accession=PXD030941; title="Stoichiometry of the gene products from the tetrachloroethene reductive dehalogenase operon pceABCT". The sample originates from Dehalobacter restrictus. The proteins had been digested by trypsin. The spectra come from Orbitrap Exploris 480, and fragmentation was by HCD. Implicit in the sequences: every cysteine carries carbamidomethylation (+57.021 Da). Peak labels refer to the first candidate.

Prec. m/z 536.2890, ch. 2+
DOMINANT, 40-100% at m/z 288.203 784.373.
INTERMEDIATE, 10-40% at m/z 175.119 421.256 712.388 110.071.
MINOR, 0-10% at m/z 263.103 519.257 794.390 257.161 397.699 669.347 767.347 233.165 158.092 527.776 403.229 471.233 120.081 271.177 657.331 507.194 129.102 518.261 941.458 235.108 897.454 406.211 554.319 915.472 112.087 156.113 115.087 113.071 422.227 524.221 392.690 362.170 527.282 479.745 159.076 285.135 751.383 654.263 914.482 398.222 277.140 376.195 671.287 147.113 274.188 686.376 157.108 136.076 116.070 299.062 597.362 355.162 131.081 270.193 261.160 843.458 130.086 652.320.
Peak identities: 288.203 -> y2+, 784.373 -> b6+, 175.119 -> y1+, 110.071 -> imm(H), 794.390 -> y6-NH3+, 397.699 -> y6-NH3++, 669.347 -> b5+, 767.347 -> b6-NH3+, 233.165 -> a2+, 158.092 -> y1-NH3+, 527.776 -> prec-NH3++, 403.229 -> y3+, 471.233 -> y7-NH3++, 120.081 -> imm(F), 271.177 -> y2-NH3+, 657.331 -> y5-NH3+, 518.261 -> y4+, 941.458 -> y7-NH3+, 897.454 -> b7+, 406.211 -> y6++, 554.319 -> b4+, 112.087 -> imm(R-NH3), 524.221 -> internal HRDD, 392.690 -> b6++, 527.282 -> prec-H2O++, 479.745 -> y7++, 285.135 -> internal FH, 398.222 -> b3+, 157.108 -> y1-H2O+, 270.193 -> y2-H2O+, 261.160 -> b2+, 652.320 -> b5-NH3+
Peptide candidates:
- IFHRDDLR | 99%
Molecular formula: C47H74N16O13
Intensity explained: 73%
Cleavages seen: 7 of 7
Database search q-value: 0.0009
Organism: Dehalobacter restrictus
Order not shown by the fragments: none